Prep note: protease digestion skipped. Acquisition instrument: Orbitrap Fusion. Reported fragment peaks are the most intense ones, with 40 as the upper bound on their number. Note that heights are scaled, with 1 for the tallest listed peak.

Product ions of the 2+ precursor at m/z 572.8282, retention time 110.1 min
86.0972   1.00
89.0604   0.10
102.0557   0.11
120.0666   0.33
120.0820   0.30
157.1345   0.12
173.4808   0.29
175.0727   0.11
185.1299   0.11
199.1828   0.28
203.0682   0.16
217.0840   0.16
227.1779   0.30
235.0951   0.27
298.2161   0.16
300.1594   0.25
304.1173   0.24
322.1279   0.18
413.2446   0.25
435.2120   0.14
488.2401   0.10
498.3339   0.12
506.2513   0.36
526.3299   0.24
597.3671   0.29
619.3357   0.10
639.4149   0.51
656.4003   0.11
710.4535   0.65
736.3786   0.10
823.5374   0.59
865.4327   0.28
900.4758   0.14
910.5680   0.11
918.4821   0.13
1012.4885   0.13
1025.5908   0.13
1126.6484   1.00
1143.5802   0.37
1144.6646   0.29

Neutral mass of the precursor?
1143.642 Da, found by subtracting 1.00728 from the m/z and multiplying the difference by 2.

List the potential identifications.
LLADLLALSDT
ID confidence: 0.99

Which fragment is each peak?
86.0972 is imm. L/I; 102.0557 is y1-H2O; 120.0666 is y1; 157.1345 is internal LA-CO; 175.0727 is internal SD-CO; 185.1299 is internal LA; 199.1828 is a2; 203.0682 is internal SD; 217.0840 is y2-H2O; 227.1779 is b2; 235.0951 is y2; 298.2161 is b3; 300.1594 is internal LAD; 304.1173 is y3-H2O; 322.1279 is y3; 413.2446 is b4; 435.2120 is y4; 488.2401 is y5-H2O; 498.3339 is a5; 506.2513 is y5; 526.3299 is b5; 619.3357 is y6; 639.4149 is b6; 710.4535 is b7; 823.5374 is b8; 900.4758 is y9-H2O; 910.5680 is b9; 918.4821 is y9; 1025.5908 is b10; 1144.6646 is p

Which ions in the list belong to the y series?
y1, y2, y3, y4, y5, y6 and y9.